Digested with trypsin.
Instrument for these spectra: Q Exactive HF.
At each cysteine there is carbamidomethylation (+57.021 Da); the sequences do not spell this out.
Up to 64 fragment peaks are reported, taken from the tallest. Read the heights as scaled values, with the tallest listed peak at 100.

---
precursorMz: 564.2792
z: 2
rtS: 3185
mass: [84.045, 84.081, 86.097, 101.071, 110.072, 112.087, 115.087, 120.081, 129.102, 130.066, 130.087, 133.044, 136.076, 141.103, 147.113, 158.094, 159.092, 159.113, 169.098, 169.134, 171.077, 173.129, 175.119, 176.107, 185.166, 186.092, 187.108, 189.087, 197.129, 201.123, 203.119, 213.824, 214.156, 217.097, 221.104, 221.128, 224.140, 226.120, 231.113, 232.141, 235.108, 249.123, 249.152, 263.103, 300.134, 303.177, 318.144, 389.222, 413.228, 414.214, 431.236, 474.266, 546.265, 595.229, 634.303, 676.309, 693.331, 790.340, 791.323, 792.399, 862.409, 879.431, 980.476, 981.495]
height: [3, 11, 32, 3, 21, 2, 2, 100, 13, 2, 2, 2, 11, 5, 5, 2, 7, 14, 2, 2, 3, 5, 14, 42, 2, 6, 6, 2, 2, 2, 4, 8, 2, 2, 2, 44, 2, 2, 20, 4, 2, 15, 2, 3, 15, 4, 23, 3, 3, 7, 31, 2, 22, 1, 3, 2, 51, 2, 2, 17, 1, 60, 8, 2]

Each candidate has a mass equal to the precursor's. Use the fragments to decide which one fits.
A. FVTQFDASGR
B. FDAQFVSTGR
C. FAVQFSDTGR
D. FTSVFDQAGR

D
Matched b and y ions stand at 3 for A, 4 for B, 3 for C and 10 for D.

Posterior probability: 99%
Peak identities: 84.05 [Imm-Q-NH3], 101.07 [Imm-Q], 112.09 [Imm-R-NH3], 120.08 [Imm-F], 158.09 [y1-NH3], 159.11 [internal SV-CO], 169.10 [internal SV-H2O], 171.08 [internal TS-H2O], 175.12 [y1], 187.11 [internal SV], 189.09 [internal TS], 221.13 [a2], 231.11 [b2-H2O], 232.14 [y2], 235.11 [internal FD-CO], 249.12 [b2], 263.10 [internal FD], 303.18 [y3], 318.14 [b3-H2O], 413.23 [y4-H2O], 431.24 [y4], 546.27 [y5], 676.31 [y6-NH3], 693.33 [y6], 792.40 [y7], 862.41 [y8-NH3], 879.43 [y8], 980.48 [y9]